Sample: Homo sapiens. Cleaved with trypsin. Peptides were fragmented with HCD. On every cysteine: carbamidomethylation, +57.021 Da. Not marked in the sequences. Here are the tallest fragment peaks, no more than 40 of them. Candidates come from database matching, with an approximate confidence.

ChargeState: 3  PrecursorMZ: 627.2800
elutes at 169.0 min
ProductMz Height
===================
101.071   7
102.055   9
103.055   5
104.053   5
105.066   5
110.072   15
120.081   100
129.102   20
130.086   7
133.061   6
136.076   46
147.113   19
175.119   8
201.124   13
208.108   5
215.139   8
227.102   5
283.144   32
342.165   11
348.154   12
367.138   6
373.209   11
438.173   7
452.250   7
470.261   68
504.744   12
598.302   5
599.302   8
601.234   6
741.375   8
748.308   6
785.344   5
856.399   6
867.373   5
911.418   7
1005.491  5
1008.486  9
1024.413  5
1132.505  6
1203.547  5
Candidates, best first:
1. FYN[Deamidated]NHAFEEQEPPEK (45%)
2. FYNN[Deamidated]HAFEEQEPPEK (40%)
The fragments leave the site open.
Protein: Sperm surface protein Sp17 (SPA17, Q15506) | Position in protein: 68-82 | Organism: Homo sapiens | Measured neutral mass: 1878.818 Da
Ions assigned, taking the likeliest candidate: 101.071 [Q immonium] | 102.055 [E immonium] | 110.072 [H immonium] | 120.081 [F immonium] | 129.102 [y1-H2O] | 130.086 [y1-NH3] | 136.076 [Y immonium] | 147.113 [y1] | 227.102 [internal EP] | 283.144 [a2] | 348.154 [internal AFE] | 367.138 [internal N[Deamidated]NH] | 373.209 [y3] | 438.173 [internal N[Deamidated]NHA] | 452.250 [y4-H2O] | 470.261 [y4] | 599.302 [y5] | 748.308 [b6] | 785.344 [y13^2] | 856.399 [y7] | 1024.413 [b8] | 1132.505 [y9] | 1203.547 [y10]